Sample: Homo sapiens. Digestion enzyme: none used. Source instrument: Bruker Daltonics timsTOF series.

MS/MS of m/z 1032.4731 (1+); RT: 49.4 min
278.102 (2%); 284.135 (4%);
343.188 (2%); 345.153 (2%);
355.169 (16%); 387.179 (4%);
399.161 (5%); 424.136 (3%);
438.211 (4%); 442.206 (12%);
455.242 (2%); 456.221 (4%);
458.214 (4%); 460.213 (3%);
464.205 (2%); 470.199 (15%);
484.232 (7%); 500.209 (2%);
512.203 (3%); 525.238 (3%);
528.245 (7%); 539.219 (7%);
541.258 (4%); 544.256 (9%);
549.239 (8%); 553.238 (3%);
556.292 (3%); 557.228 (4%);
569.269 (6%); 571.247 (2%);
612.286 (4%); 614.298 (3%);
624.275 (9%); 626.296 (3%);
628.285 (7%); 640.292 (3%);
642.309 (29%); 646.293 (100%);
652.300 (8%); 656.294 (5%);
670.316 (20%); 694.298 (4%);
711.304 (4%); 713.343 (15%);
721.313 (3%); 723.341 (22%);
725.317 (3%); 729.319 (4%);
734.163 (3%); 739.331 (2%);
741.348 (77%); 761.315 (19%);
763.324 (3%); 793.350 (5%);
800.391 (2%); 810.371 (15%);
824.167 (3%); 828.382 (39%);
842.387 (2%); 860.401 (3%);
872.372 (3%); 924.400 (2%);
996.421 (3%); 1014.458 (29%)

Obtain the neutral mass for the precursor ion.
First m/z − 1.00728, then × 1: 1031.466 Da.

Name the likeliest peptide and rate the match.
TAVDPWASW (0.99)

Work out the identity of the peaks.
284.135 int PW
345.153 y3-H2O
355.169 int PWA
387.179 b4
399.161 int DPW
442.206 int PWAS
470.199 int DPWA
484.232 b5
549.239 y4
628.285 y5-H2O
642.309 a6
646.293 y5
652.300 b6-H2O
670.316 b6
713.343 a7
723.341 b7-H2O
741.348 b7
761.315 y6
800.391 a8
810.371 b8-H2O
828.382 b8
842.387 y7-H2O
860.401 y7
1014.458 precursor-H2O

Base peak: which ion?
The ion y5 accounts for m/z 646.293: the last 5 residues (PWASW), charge 1+.

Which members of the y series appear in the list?
y4, y5, y6 and y7.

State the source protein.
Zinc finger protein 606 (ZNF606, Q8WXB4), residues 21 to 29.